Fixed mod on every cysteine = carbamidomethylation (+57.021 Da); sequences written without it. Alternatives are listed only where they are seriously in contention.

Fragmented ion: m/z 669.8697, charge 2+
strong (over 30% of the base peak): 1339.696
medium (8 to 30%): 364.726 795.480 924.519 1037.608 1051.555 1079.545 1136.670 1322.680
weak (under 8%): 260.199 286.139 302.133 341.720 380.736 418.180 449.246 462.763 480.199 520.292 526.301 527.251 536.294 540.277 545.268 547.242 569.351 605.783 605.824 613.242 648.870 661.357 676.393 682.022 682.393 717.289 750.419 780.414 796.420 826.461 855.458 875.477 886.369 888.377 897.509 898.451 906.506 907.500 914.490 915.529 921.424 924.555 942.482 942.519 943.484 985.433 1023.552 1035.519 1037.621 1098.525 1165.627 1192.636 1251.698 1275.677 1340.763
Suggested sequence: SDVIEIREHLK
Chance of being right: 0.99
PTMs: none; Theoretical neutral mass: 1337.7303 Da; Error: -4.1 ppm; Share of listed intensity explained: 39%; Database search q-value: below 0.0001; Source protein: Pyruvate kinase I (pykF, P0AD62); Residues: 198-208; Protein's organism: Escherichia coli; Order not shown by the fragments: none
Peak identities: 1136.670 (y(9)) | 795.480 (y(6)) | 1037.608 (y(8)) | 924.519 (y(7)) | 1079.545 (b(9)) | 1051.555 (a(9)) | 302.133 (b(3)) | 1251.698 (y(10)) | 682.393 (y(5)) | 540.277 (b(9)++) | 943.484 (b(8) 13C) | 942.482 (b(8)) | 1192.636 (b(10)) | 796.420 (b(7)-NH3) | 260.199 (y(2)) | 526.301 (y(4)) | 907.500 (y(7)-NH3) | 462.763 (y(7)++) | 906.506 (y(7)-H2O) | 661.357 (precursor-NH3++) | 914.490 (a(8)) | 536.294 (int IREH)

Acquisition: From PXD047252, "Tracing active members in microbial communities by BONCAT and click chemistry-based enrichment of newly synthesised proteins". The study's record names Saccharomyces cerevisiae and Escherichia coli str. K-12 substr. W3110. Experimental condition: extract: newly synthesised protein eluate (amino acid-blocked streptavidin beads). The proteins had been digested by trypsin. Analysis was carried out on Bruker Daltonics timsTOF series.